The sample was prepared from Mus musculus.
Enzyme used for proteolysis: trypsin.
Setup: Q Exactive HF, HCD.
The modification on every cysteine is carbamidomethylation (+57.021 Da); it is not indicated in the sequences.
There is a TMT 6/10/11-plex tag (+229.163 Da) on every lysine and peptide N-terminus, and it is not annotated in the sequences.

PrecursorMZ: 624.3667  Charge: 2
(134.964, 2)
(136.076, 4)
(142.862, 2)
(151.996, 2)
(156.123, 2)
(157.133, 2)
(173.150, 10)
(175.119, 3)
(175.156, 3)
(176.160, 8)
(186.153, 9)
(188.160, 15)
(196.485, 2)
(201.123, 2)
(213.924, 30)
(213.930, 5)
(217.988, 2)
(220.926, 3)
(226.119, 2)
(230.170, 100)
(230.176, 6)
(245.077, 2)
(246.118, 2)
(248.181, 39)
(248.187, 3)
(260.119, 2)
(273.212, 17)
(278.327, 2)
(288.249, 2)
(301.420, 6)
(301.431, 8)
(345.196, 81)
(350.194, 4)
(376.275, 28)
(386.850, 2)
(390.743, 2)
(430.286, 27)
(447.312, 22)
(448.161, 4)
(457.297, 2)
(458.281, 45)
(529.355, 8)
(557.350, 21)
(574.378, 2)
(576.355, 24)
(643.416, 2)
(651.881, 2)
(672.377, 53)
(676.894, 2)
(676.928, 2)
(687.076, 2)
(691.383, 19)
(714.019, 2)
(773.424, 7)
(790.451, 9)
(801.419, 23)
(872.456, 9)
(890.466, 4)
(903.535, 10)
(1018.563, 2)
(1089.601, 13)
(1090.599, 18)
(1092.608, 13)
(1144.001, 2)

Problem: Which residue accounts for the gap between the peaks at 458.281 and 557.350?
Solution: Peak-to-peak difference 99.069; matches valine (V), residue mass 99.068.

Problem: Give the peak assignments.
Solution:
230.170: whole tag
245.077: internal-DE
345.196: b1+
376.275: y1+
430.286: a2+
447.312: y2+
458.281: b2+
529.355: a3+
557.350: b3+
576.355: y3+
672.377: b4+
691.383: y4+
773.424: y5-NH3+
790.451: y5+
801.419: b5+
872.456: b6+
903.535: y6+

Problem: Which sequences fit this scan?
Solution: DLVDEAK
Match probability: 99%
Competing matches: none in contention

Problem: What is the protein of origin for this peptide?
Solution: Kelch-like protein 18 (Klhl18, E9Q4F2), residues 255 to 261; number of other genes with the same peptide: 2.

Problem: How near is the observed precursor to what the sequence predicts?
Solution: The computed m/z is 624.3660; the error is therefore +1.1 ppm.

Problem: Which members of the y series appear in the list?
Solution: y1, y2, y3, y4, y5 and y6.